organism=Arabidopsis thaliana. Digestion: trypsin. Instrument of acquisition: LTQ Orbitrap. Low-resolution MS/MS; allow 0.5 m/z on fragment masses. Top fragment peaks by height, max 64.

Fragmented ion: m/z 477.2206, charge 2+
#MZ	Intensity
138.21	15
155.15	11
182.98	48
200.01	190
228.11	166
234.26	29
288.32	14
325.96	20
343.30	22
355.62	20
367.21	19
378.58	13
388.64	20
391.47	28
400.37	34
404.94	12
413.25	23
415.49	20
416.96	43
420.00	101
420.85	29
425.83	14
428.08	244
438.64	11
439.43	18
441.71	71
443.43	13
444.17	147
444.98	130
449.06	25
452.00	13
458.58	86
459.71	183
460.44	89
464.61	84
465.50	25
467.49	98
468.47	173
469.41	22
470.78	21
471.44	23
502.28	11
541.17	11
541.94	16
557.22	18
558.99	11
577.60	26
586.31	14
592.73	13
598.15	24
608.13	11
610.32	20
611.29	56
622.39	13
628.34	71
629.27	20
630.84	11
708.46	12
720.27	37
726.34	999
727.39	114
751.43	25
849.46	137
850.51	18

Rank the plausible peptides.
{"NLDS(+79.97)PISK": 0.98}

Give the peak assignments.
726.34 is y6 | 428.08 is precursor-H3PO4++ | 200.01 is a2 | 468.47 is precursor-H2O++ | 228.11 is b2 | 444.17 is y4 | 727.39 is y6 M+1 | 628.34 is y6-H3PO4 | 611.29 is y5 | 720.27 is b6 | 234.26 is y2 | 343.30 is b3 | 629.27 is y6-H3PO4 M+1 | 622.39 is b6-H3PO4

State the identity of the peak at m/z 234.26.
The peak at m/z 234.26 is the ion y2, which here means the last 2 residues (SK), charge 1+.

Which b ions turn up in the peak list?
b2, b3 and b6.

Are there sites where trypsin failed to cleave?
The peptide contains none.

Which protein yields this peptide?
THO complex subunit 5B (THO5B, F4K4J0), residues 606 to 613; the same sequence is also encoded elsewhere (other genes: 4).